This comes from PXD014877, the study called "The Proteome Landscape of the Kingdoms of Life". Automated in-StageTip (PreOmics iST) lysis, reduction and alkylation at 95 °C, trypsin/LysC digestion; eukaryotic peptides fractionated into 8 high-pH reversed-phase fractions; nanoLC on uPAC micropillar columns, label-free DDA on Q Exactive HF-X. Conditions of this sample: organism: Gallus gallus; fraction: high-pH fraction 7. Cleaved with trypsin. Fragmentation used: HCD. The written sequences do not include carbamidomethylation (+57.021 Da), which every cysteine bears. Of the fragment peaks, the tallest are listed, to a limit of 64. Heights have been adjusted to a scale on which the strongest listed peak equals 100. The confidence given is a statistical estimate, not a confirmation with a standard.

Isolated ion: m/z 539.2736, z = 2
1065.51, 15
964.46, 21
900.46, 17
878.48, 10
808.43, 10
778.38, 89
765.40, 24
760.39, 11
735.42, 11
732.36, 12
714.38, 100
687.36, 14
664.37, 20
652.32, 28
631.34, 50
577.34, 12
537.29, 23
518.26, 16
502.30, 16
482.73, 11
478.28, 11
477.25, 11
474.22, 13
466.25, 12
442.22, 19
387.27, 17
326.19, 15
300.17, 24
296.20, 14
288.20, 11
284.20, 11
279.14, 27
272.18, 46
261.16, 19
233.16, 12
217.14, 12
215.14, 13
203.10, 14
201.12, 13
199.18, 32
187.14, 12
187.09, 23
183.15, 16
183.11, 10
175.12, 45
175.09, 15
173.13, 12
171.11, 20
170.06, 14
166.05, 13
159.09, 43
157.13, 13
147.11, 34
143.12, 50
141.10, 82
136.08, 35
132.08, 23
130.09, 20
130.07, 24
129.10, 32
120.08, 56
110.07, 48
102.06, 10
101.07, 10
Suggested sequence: LWM(ox)EDVIR
Estimated confidence: confident, 98%
Runners-up: none close
Chemical formula: C48H76N12O14S
Mass error: +0.2 ppm
Backbone bonds with an ion: 7 of 7
Measured neutral mass: 1076.533 Da
Labelled peaks: {"y1": 175.12, "y2": 288.20, "y3": 387.27, "y4": 502.30, "y5": 631.34, "y6": 778.38, "y7": 964.46, "y7++": 482.73, "b2": 300.17, "y6-CH4SO": 714.38, "y7-CH4SO": 900.46, "y7-NH3++": 474.22, "a2": 272.18, "immonium E": 102.06, "immonium W": 159.09}